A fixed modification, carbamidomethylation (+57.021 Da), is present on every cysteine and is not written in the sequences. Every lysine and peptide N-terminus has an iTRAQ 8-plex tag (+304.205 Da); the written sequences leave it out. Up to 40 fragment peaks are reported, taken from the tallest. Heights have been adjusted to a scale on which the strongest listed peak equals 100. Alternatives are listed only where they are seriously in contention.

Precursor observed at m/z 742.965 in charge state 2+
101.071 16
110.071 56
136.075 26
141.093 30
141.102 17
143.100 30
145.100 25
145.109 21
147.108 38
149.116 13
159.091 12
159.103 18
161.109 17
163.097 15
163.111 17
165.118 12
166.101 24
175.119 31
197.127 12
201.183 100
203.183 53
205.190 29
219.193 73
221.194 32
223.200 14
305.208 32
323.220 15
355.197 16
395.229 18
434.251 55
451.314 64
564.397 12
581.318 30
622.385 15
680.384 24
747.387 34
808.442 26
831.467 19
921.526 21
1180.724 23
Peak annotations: 451.314: y1 | 434.251: b1 | 305.208: cleaved tag | 581.318: b2 | 808.442: b4 | 680.384: b3 | 921.526: b5 | 101.071: Imm-Q | 564.397: y2
Leading candidate: EFVQLLK
Confidence in the match: confident, 99%
Formula: C56[13C]14H117N15[15N]2O17 | Calculated monoisotopic mass: 1483.9224 Da | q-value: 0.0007 | Precursor neutral mass: 1483.915 Da

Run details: Derived from Prorocentrum donghaiense. Recorded for this sample: material: cells; medium: K medium in filtered seawater (30 psu); itraq mix: 19, 22, 25 and 28 °C, two biological replicates each. Digestion protease: trypsin. Peptides were fragmented with HCD and the spectra were recorded on Q Exactive.